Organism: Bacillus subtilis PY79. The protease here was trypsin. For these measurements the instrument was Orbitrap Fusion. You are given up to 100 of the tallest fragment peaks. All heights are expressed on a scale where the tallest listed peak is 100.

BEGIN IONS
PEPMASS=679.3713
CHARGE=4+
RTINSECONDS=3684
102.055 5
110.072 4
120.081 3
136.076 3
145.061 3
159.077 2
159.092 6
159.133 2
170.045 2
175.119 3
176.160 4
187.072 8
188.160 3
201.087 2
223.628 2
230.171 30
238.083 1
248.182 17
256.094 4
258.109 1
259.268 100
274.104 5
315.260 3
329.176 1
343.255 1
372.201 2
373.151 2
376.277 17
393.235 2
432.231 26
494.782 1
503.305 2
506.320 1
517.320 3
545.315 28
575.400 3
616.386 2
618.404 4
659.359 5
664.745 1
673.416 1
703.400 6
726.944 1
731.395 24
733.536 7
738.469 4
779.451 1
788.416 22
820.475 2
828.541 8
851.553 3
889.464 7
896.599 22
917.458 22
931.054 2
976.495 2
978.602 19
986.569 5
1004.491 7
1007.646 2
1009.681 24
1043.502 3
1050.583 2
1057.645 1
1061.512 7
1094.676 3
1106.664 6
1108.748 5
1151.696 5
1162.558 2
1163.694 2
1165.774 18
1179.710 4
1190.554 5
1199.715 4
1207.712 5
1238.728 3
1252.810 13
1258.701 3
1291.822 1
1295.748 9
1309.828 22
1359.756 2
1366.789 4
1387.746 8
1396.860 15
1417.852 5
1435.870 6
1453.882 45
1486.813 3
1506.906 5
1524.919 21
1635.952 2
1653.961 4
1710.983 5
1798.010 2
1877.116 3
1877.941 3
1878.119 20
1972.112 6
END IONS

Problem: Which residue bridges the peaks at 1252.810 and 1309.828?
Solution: That is a gap of 57.018, so it matches glycine (G) (residue mass 57.021).

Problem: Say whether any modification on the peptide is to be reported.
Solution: Reportable modification: yes; a TMT 6/10/11-plex tag on the N-terminus, a TMT 6/10/11-plex tag on K19 and a TMT 6/10/11-plex tag on K20.

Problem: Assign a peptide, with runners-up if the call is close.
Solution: [TMT6plex]-SDIWGESGEAGSGSGVIYK[TMT6plex]K[TMT6plex] (0.99)

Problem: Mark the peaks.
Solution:
102.055  Imm-E
136.076  Imm-Y
145.061  int SG
159.077  int GE-28
159.092  Imm-W
187.072  int GE
201.087  int EA
230.171  whole tag
256.094  int GES-18
258.109  int GEA
274.104  int GES
373.151  int WGE
376.277  y1
432.231  b2
517.320  a3
545.315  b3
703.400  a4
731.395  b4
733.536  y2
788.416  b5
889.464  a6
896.599  y3
917.458  b6
976.495  a7
1004.491  b7
1009.681  y4
1043.502  b8-18
1061.512  b8
1108.748  y5
1162.558  a9
1165.774  y6
1190.554  b9
1252.810  y7
1291.822  y8-18
1309.828  y8
1396.860  y9
1435.870  y10-18
1453.882  y10
1506.906  y11-18
1524.919  y11
1635.952  y12-18
1653.961  y12
1710.983  y13
1798.010  y14
Likely interfering peptide: [TMT6plex]-YLK[TMT6plex]DQTPLLEK[TMT6plex] (3+), giving b2 506.320, y3 618.404, y5 828.541, b4 978.602, y7 1057.645, b5 1106.664, b6 1207.712, b8 1417.852